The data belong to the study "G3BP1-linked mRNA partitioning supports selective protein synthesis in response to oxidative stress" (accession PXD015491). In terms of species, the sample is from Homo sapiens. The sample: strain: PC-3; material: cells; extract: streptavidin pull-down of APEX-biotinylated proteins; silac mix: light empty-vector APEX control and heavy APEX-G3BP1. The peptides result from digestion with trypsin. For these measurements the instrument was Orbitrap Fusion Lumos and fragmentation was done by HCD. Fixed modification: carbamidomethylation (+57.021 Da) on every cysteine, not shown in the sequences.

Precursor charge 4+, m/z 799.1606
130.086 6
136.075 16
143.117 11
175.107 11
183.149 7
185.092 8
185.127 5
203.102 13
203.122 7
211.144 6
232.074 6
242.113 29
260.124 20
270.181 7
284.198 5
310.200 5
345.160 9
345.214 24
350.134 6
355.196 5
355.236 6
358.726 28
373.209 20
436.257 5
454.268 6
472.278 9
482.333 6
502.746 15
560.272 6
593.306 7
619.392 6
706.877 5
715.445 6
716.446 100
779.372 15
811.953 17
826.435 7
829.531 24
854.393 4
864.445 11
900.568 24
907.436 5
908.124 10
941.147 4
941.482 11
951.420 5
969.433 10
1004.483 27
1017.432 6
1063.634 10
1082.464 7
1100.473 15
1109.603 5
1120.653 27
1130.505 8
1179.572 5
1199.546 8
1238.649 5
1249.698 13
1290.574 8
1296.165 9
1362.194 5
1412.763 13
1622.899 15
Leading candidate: TTGIVMDSGDGVTHTVPIYEGYALPHAILR[+10.0083] (0.99)
Mods: a heavy SILAC label on R30
Theoretical neutral mass: 3192.6153 Da
Share of listed intensity explained: 71%
Bonds covered: 17 of 29
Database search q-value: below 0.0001
Measured neutral mass: 3192.613 Da
Residues the ladder does not order: S8-V16, P17-I18, A27-L29
Fragment matches: Imm-Y (136.075); a2 (175.107); int(PI-28) (183.149); b2-18 (185.092); y1 (185.127); b2 (203.102); int(PI) (211.144); b3-18 (242.113); b3 (260.124); int(GIV) (270.181); y5(2+) (310.200); a4 (345.214); int(YEG) (350.134); b4-18 (355.196); y6(2+) (358.726); b4 (373.209); b5-18 (454.268); b5 (472.278); y4 (482.333); int(PIYEG) (560.272); y5 (619.392); y12(2+) (706.877); y6 (716.446); y14(2+) (811.953); y7 (829.531); y24(3+) (864.445); y8 (900.568); y25(3+) (908.124); y26(3+) (941.147); y26(3+) 13C (941.482); y9 (1063.634); y10 (1120.653); y23(2+) (1238.649); y11 (1249.698); y24(2+) (1296.165); y12 (1412.763); y14 (1622.899)